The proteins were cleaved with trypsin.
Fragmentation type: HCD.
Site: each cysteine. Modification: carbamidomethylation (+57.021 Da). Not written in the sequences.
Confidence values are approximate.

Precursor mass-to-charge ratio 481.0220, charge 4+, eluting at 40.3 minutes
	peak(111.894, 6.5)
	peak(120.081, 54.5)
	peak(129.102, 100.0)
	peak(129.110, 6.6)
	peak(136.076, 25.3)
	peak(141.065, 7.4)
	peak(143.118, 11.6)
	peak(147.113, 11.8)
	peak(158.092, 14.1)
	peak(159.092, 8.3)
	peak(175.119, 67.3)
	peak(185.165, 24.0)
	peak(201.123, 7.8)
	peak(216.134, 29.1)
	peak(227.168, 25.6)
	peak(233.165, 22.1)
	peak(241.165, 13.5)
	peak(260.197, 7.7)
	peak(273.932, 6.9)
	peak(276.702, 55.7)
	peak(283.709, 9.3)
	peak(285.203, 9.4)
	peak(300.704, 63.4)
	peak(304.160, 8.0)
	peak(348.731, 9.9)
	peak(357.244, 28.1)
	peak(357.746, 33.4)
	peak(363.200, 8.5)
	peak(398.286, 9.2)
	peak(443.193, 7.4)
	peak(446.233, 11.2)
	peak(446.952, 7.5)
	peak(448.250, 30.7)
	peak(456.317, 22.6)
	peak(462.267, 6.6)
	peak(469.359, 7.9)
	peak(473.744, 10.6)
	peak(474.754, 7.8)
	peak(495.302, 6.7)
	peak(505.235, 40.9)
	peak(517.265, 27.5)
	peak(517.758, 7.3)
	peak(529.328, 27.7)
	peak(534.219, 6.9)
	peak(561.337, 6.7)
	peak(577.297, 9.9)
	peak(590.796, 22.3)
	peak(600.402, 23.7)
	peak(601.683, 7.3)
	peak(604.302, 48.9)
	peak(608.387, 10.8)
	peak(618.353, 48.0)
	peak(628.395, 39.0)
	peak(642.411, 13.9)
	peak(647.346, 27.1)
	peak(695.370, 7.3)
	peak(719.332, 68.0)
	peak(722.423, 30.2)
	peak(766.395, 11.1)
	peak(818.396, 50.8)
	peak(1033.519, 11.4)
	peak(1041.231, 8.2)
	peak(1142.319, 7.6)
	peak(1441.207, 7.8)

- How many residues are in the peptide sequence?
  16 residues long.

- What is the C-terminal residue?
  R, arginine.

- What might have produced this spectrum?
  RKLMVIFSKVDVNTDR
Certainty: confident
Lower-ranked matches: nothing close

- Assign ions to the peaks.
  F immonium (120.081), y1-NH3+ (158.092), y1+ (175.119), b2+ (285.203), FSK internal (363.200), b3+ (398.286), FSKV internal (462.267), y8++ (473.744), y4+ (505.235), y9++ (517.265), b4+ (529.328), y10++ (590.796), a5+ (600.402), y5+ (604.302), b5+ (628.395), y11++ (647.346), y6+ (719.332), y7+ (818.396), y9+ (1033.519)